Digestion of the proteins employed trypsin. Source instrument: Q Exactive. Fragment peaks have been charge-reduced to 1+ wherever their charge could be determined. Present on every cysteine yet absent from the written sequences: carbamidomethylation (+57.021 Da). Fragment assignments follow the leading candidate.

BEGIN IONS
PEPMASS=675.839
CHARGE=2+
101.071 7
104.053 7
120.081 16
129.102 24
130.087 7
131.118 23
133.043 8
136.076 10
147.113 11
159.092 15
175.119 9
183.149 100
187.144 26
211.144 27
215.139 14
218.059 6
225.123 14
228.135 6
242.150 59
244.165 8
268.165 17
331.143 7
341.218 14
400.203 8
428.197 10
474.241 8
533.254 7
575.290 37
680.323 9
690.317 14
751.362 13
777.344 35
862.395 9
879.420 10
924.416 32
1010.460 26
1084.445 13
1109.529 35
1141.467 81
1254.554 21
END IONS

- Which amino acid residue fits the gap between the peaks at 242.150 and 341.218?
  A residue mass of 99.068, that of valine (V), matches the observed gap of 99.068.

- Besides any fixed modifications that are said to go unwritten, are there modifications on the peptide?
  Nope.

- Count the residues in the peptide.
  12 amino acid residues.

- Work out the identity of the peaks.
  147.113 y1, 533.254 y5, 680.323 y6, 751.362 y7, 879.420 y8, 1010.460 y9, 1109.529 y10, 242.150 b2, 341.218 b3, 129.102 y1-H2O, 130.087 y1-NH3, 862.395 y8-NH3, 225.123 b2-NH3, 331.143 MQA internal, 101.071 imm(Q), 104.053 imm(M), 120.081 imm(F)

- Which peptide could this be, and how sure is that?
  LQVMQAFADAEK [0.99]

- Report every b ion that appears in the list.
  b2 and b3.

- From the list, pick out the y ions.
  y1, y5, y6, y7, y8, y9 and y10.

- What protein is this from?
  2-oxoisovalerate dehydrogenase subunit alpha (NEMVEDRAFT_v1g183894, A7RZV6), residues 386 to 397.